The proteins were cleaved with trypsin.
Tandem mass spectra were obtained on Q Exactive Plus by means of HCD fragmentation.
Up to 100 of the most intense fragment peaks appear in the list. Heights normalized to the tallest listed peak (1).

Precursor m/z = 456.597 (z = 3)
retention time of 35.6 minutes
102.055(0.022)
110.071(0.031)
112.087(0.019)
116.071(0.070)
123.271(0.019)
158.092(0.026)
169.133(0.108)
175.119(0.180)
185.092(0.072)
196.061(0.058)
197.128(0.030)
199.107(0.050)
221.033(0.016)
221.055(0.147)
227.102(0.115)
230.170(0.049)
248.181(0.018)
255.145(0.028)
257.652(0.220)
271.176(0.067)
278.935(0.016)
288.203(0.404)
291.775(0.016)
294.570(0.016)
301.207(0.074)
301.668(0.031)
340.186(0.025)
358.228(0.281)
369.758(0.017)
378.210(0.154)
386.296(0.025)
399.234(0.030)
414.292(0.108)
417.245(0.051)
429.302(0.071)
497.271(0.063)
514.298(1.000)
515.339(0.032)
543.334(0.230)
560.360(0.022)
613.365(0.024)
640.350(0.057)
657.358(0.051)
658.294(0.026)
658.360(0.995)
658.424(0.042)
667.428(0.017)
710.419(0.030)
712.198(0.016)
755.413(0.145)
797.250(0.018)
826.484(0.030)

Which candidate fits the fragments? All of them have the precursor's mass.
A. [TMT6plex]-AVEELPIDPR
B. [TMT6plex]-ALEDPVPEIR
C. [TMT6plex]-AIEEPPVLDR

Option B.

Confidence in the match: very high, 99%
Assignments:
175.119: y1
288.203: y2
417.245: y3
514.298: y4
257.652: y4^2+
613.365: y5
710.419: y6
301.207: b1
414.292: b2
543.334: b3
658.360: b4
755.413: b5
158.092: y1-NH3
271.176: y2-NH3
399.234: y3-H2O
497.271: y4-NH3
640.350: b4-H2O
386.296: a2
515.339: a3
169.133: internal PV-CO
197.128: internal PV
199.107: internal PE-CO
227.102: internal PE
340.186: internal PEI
102.055: immonium E
112.087: immonium R-NH3
230.170: cleaved tag